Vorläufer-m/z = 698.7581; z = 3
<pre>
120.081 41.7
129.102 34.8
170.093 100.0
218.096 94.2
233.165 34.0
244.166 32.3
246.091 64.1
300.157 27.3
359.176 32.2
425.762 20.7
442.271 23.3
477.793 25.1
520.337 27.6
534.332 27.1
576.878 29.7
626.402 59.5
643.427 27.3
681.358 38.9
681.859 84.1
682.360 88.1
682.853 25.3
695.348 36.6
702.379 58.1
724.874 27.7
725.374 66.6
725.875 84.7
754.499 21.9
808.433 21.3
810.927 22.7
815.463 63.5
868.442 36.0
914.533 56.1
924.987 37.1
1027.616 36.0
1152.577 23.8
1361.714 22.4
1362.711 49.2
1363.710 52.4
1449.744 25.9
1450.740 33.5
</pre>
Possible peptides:
- RVISGLKEALLVLGNVDGIK: 0.90
Mods: none | Formula: C94H168N26O27 | Monoisotopic mass: 2093.2572 Da | Mass error: -2.3 ppm | Explained intensity: 26% | Bond coverage: 8 of 19 | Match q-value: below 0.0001 | Protein's organism: Cellulophaga lytica
Marked peaks:
m/z 702.379: y7+
m/z 815.463: y8+
m/z 914.533: y9+
m/z 1027.616: y10+
m/z 626.402: b6+
m/z 754.499: b7+
m/z 442.271: b8++
m/z 477.793: b9++
m/z 534.332: b10++
m/z 129.102: y1-H2O+
m/z 120.081: b2-NH3++
Apparently also in the isolation window: NMLDAVSPLDDLLGEHQPK (3+), giving y2+ 244.166, b2+ 246.091, b3+ 359.176, y6+ 695.348, y7+ 808.433, y12+ 1361.714

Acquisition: The study's record names Cellulophaga lytica and Pseudosulfitobacter pseudonitzschiae. Sample conditions: material: cells from agar colonies; medium: RMAR agar (1.2% agar). Digest: trypsin. The fragmentation method was HCD, and the measurements were made on Orbitrap Exploris 480.